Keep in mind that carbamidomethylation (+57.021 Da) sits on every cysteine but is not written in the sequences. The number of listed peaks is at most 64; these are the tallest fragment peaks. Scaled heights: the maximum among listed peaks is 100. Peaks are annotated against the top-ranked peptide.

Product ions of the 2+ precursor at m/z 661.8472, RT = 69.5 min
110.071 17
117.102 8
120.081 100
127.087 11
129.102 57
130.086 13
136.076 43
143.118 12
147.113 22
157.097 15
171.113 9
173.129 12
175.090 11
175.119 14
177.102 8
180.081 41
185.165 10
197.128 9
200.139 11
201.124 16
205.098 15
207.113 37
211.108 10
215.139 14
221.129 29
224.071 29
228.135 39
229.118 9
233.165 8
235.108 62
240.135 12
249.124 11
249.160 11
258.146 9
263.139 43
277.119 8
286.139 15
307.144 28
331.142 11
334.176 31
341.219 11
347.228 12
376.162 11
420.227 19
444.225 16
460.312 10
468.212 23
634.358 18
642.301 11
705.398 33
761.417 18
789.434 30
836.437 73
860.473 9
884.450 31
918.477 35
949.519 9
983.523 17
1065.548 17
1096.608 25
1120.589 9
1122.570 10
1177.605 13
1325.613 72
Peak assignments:
y1: 147.11
y3: 347.23
y4: 460.31
y7: 789.43
y8: 918.48
y9: 1065.55
b2: 157.10
b3: 258.15
y1-17: 130.09
b3-18: 240.14
a2: 129.10
imm. F: 120.08
Interpretation: GVTFEDDVLTVK 99%
Elemental formula: C59H95N13O21
Calculated monoisotopic mass: 1321.6765 Da
Matched intensity: 24%
Bonds covered: 7 of 11
Measured neutral mass: 1321.680 Da

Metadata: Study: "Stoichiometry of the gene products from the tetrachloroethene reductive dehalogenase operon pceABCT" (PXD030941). Cell-free extracts and soluble and membrane fractions from cultures grown on H2 with tetrachloroethene were analysed by discovery shotgun proteomics. These runs guided peptide selection for a targeted, heavy-peptide quantification. Enzyme used for proteolysis: trypsin. MS used: Orbitrap Exploris 480.